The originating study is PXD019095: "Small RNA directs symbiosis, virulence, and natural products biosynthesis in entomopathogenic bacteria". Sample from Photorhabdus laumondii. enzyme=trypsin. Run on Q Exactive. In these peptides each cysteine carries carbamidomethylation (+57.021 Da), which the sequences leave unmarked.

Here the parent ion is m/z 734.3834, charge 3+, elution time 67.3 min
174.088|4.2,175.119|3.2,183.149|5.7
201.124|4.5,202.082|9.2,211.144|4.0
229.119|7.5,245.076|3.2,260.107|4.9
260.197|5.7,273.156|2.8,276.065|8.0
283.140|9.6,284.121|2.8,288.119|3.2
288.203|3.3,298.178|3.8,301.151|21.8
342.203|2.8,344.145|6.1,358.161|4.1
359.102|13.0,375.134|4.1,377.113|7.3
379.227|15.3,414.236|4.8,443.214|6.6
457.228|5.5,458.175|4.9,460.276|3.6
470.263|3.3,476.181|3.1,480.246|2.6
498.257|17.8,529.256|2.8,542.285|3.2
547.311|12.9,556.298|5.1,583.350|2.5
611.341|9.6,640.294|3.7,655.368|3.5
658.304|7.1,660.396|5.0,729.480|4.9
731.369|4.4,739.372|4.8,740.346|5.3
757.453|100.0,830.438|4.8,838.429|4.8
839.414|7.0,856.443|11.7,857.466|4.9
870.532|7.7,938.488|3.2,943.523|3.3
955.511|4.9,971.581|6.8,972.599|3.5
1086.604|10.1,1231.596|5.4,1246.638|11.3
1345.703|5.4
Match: NSVIDEVVVCDTIPLSAEIK
Match probability: 0.99
PTMs: only the fixed ones; Calculated monoisotopic mass: 2200.1297 Da; Error: -0.6 ppm; Intensity explained: 86%; Cleavages seen: 14 of 19; From protein: Ribose-phosphate pyrophosphokinase (prs, Q7N590); Residues: 263-282
Identified fragments:
m/z 260.197: y2 +IK
m/z 460.276: y4 +AE
m/z 547.311: y5 +S
m/z 660.396: y6 +L
m/z 757.453: y7 +P
m/z 379.227: y7++
m/z 870.532: y8 +I
m/z 971.581: y9 +T
m/z 1086.604: y10 +D
m/z 1246.638: y11 +C
m/z 1345.703: y12 +V
m/z 202.082: b2 +NS
m/z 301.151: b3 +V
m/z 414.236: b4 +I
m/z 658.304: b6 +DE
m/z 856.443: b8 +VV
m/z 955.511: b9 +V
m/z 283.140: b3-H2O
m/z 284.121: b3-NH3
m/z 640.294: b6-H2O
m/z 740.346: b7-NH3
m/z 838.429: b8-H2O
m/z 839.414: b8-NH3
m/z 938.488: b9-NH3
m/z 174.088: a2
m/z 273.156: a3
m/z 183.149: int IP-CO
m/z 201.124: int LS
m/z 211.144: int IP
m/z 229.119: int ID
m/z 245.076: int DE
m/z 260.107: int VC
m/z 276.065: int CD
m/z 288.119: int SAE
m/z 298.178: int PLS
m/z 344.145: int DEV
m/z 358.161: int IDE
m/z 359.102: int CDT-H2O
m/z 375.134: int VCD
m/z 377.113: int CDT
m/z 443.214: int DEVV
m/z 457.228: int VIDE
m/z 476.181: int VCDT
m/z 498.257: int PLSAE
m/z 611.341: int PLSAEI
m/z 972.599: y9 isotope